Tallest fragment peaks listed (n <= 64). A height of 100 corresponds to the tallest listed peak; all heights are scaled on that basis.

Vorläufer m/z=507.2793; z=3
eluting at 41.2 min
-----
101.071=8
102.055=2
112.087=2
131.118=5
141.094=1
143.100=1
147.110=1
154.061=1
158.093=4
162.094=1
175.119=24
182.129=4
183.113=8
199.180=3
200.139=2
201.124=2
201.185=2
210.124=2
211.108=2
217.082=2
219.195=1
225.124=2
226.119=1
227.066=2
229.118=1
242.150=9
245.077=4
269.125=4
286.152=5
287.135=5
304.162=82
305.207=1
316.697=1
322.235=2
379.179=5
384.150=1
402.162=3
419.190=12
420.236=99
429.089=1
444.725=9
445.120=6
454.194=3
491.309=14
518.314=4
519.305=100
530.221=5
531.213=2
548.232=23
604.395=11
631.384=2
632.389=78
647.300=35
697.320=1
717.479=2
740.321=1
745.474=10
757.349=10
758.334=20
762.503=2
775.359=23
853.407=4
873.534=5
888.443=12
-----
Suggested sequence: (itraq8)-DVLLQVEDER [very high, 99%]
Modified residues: an iTRAQ 8-plex tag on the N-terminus
Chemical formula: C58[13C]7H110N17[15N]O23
Matched intensity: 90%
Bond coverage: 9 of 9
Protein: Myosin-9 (Myh9, Q62812)
Location: 1847-1856
Order not shown by the fragments: none
Identified fragments: 101.071 -> imm. Q | 102.055 -> imm. E | 112.087 -> imm. R-NH3 | 158.093 -> y1-NH3 | 175.119 -> y1 | 201.124 -> VE-CO internal | 211.108 -> VE-H2O internal | 217.082 -> ED-CO internal | 227.066 -> ED-H2O internal | 229.118 -> VE internal | 242.150 -> LQ internal | 245.077 -> ED internal | 286.152 -> y2-H2O | 287.135 -> y2-NH3 | 304.162 -> y2 | 305.207 -> intact tag | 379.179 -> y6-H2O²⁺ | 402.162 -> y3-NH3 | 419.190 -> y3 | 420.236 -> b1 | 444.725 -> y7²⁺ | 491.309 -> a2 | 519.305 -> b2 | 530.221 -> y4-H2O | 548.232 -> y4 | 604.395 -> a3 | 632.389 -> b3 | 647.300 -> y5 | 717.479 -> a4 | 745.474 -> b4 | 757.349 -> y6-H2O | 758.334 -> y6-NH3 | 775.359 -> y6 | 873.534 -> b5 | 888.443 -> y7

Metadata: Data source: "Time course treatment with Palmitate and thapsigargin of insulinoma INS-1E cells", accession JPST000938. Species: Rattus rattus. Conditions of this sample: material: INS-1E insulinoma cells; strain: INS-1E. Proteins were proteolysed with trypsin. The spectra come from LTQ Orbitrap Velos, and fragmentation was by HCD.